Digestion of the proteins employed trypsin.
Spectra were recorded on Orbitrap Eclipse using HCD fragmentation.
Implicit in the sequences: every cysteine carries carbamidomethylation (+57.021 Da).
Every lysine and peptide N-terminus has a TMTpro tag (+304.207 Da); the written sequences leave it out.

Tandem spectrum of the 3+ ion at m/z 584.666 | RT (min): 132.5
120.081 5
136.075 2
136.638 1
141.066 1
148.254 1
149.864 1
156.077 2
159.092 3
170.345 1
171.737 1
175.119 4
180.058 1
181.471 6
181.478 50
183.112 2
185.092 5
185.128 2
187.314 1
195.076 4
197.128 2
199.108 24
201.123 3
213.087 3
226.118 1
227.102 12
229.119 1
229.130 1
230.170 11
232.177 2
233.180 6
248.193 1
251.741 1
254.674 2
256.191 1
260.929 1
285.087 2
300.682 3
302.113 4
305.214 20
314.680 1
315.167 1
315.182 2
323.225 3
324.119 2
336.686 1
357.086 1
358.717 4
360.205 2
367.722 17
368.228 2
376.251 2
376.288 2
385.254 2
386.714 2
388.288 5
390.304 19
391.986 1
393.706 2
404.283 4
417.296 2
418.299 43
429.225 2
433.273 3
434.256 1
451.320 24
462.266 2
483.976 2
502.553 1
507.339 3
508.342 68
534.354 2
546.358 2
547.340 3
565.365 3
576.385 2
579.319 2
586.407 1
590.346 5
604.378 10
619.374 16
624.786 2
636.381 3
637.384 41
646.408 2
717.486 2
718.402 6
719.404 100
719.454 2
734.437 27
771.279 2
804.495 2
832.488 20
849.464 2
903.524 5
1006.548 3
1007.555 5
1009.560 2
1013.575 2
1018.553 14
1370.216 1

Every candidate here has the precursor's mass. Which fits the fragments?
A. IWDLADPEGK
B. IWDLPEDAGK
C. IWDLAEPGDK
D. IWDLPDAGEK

A fits best.

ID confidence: almost certain, 99%
Fragment assignments: 451.320 = y1; 508.342 = y2; 254.674 = y2++; 637.384 = y3; 734.437 = y4; 367.722 = y4++; 849.464 = y5; 418.299 = b1; 604.378 = b2; 719.404 = b3; 832.488 = b4; 903.524 = b5; 1018.553 = b6; 619.374 = y3-H2O; 358.717 = y4-H2O++; 390.304 = a1; 576.385 = a2; 804.495 = a4; 185.092 = int(DP-CO); 185.128 = int(LA); 199.108 = int(PE-CO); 201.123 = int(DL-CO); 213.087 = int(DP); 227.102 = int(PE); 229.119 = int(DL); 302.113 = int(WD); 159.092 = W immonium; 305.214 = tag ion